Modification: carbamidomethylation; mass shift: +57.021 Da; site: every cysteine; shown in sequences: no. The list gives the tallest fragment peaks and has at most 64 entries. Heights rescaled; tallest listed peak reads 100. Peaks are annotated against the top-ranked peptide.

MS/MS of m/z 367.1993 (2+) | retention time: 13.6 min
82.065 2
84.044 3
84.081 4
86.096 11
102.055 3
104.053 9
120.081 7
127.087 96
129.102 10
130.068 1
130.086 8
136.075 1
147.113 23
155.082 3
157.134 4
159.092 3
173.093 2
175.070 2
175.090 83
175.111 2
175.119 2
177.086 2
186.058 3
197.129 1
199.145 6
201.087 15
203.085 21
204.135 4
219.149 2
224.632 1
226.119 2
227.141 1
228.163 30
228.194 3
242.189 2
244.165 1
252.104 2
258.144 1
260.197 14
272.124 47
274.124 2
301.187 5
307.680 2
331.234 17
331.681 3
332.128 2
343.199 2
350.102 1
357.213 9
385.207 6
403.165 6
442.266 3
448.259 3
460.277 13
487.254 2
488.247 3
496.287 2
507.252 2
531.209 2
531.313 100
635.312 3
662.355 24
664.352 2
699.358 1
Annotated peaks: 147.113 y(1), 260.197 y(2), 331.234 y(3), 460.277 y(4), 531.313 y(5), 662.355 y(6), 331.681 y(6)(2+), 203.085 b(2), 274.124 b(3), 403.165 b(4), 129.102 y(1)-H2O, 130.086 y(1)-NH3, 442.266 y(4)-H2O, 175.090 a(2), 173.093 AE-CO internal, 201.087 AE internal, 272.124 AEA internal, 332.128 MAE internal, 385.207 AEAI internal, 84.044 imm E-H2O, 84.081 imm K-NH3, 86.096 imm L/I, 102.055 imm E, 104.053 imm M
ID: AMAEAIK
How sure: 99%
Modified residues: none | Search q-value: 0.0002 | Protein: Prominin 1 (PROM1, A0A9L0TQC0) | Precursor neutral mass: 732.384 Da

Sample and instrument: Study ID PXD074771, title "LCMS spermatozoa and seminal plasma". Sampled organism(s): Equus caballus. Conditions of this sample: material: seminal plasma. Digestion of the proteins employed trypsin. Which instrument and fragmentation? Q Exactive HF and HCD.